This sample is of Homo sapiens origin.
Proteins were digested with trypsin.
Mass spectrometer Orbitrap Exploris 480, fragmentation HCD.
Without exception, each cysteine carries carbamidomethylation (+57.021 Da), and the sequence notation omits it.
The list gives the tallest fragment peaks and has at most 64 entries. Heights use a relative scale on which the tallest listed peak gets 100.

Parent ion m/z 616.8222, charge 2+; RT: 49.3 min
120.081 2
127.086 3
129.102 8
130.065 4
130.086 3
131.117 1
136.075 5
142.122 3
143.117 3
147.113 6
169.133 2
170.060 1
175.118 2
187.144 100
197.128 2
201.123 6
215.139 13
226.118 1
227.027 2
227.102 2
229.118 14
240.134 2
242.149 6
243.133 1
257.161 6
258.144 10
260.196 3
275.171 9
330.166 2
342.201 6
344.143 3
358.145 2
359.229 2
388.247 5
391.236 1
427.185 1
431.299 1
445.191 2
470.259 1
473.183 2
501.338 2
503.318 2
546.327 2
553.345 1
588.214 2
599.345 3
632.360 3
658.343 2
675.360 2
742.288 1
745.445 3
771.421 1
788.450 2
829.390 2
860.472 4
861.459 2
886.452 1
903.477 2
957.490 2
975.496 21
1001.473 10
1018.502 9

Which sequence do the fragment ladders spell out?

Precursor m/z = 616.8222, charge = 2+, neutral mass = 1231.630 Da.

y series, read from the C-terminus, starting from water plus a proton (19.018):
y1 147.113: +128.095 = K
y2 260.196: +113.083 = L/I
y3 431.299: +171.103 = K(+43.01)
y4 546.327: +115.028 = D
y5 675.360: +129.033 = E
y6 788.450: +113.090 = L/I
y7 903.477: +115.027 = D
y8 1018.502: +115.025 = D
Between the last y ion and the whole peptide (MH+): 214.14 = a gap that could be L/I + T

Here is the b series, read from the N-terminus and starting from a proton (1.007):
b2 215.139: +214.132 = a gap that could be L/I + T
b3 330.166: +115.027 = D
b4 445.191: +115.025 = D

Result: (214.132 Da)DDLEDK(carb)LK, incomplete where a mass is shown. Read L as L or I.

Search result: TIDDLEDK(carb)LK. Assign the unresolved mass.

TI weighs 214.132, for the gap of 214.132.
Peptide mass: 1231.630 Da (calculated).

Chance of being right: 90%
Peak assignments: 129.102 [y1-H2O], 130.086 [y1-NH3], 147.113 [y1], 187.144 [a2], 197.128 [b2-H2O], 201.123 [internal ID-CO], 215.139 [b2], 229.118 [internal ID], 243.133 [internal LE], 260.196 [y2], 330.166 [b3], 344.143 [internal IDD], 427.185 [b4-H2O], 431.299 [y3], 445.191 [b4], 546.327 [y4], 658.343 [y5-NH3], 675.360 [y5], 771.421 [y6-NH3], 788.450 [y6], 886.452 [y7-NH3], 903.477 [y7], 1001.473 [y8-NH3], 1018.502 [y8]